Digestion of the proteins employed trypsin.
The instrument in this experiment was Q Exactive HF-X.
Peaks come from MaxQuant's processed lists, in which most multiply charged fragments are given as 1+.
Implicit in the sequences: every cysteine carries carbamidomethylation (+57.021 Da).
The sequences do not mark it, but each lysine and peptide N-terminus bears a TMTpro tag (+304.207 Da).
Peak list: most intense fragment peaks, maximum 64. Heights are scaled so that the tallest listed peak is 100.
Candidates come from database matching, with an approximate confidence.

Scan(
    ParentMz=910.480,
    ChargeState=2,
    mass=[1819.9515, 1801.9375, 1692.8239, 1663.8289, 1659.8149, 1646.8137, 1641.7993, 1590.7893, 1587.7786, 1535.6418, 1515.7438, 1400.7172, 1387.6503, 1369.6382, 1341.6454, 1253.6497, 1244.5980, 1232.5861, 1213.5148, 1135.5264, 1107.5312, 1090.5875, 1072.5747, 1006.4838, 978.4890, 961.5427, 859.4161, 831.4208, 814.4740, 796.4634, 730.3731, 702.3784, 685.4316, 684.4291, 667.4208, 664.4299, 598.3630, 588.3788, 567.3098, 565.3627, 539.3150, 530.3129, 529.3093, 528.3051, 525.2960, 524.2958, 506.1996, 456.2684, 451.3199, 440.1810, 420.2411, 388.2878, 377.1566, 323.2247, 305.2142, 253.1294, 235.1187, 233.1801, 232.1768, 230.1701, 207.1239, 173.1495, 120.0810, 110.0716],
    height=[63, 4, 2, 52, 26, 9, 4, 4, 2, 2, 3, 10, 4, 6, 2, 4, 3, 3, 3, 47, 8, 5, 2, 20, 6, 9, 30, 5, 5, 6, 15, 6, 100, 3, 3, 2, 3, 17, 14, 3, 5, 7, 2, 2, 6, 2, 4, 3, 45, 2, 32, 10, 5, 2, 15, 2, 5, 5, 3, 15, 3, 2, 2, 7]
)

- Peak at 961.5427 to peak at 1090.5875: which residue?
  They sit 129.0448 apart, and that matches glutamate (E) (residue mass 129.0426).

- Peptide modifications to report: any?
  No, there is none to report.

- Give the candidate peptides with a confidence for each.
  DFYEFEPHK
How sure: 99%

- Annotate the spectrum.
  * 685.4316 = y_3
* 1819.9515 = precursor
* 1135.5264 = b_6
* 451.3199 = y_1
* 420.2411 = b_1
* 859.4161 = b_4
* 1006.4838 = b_5
* 588.3788 = y_2
* 730.3731 = b_3
* 305.2142 = tag ion
* 567.3098 = b_2
* 1400.7172 = y_8
* 961.5427 = y_5
* 1107.5312 = a_6
* 110.0716 = imm(H)
* 702.3784 = a_3
* 796.4634 = y_4-H2O
* 978.4890 = a_5
* 1369.6382 = b_8
* 831.4208 = a_4
* 814.4740 = y_4
* 235.1187 = int. PH
* 539.3150 = a_2
* 1090.5875 = y_6
* 1253.6497 = y_7
* 1232.5861 = b_7
* 207.1239 = int. PH-CO
* 667.4208 = y_3-H2O
* 1341.6454 = a_8
* 120.0810 = imm(F)
* 440.1810 = int. FYE
* 1072.5747 = y_6-H2O

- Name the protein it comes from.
  Alpha-1,4 glucan phosphorylase (PYGM, A0A9F5J0H7), residues 396 to 404.

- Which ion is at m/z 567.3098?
  You are looking at b_2 at m/z 567.3098, which corresponds to the first 2 residues (DF), charge 1+.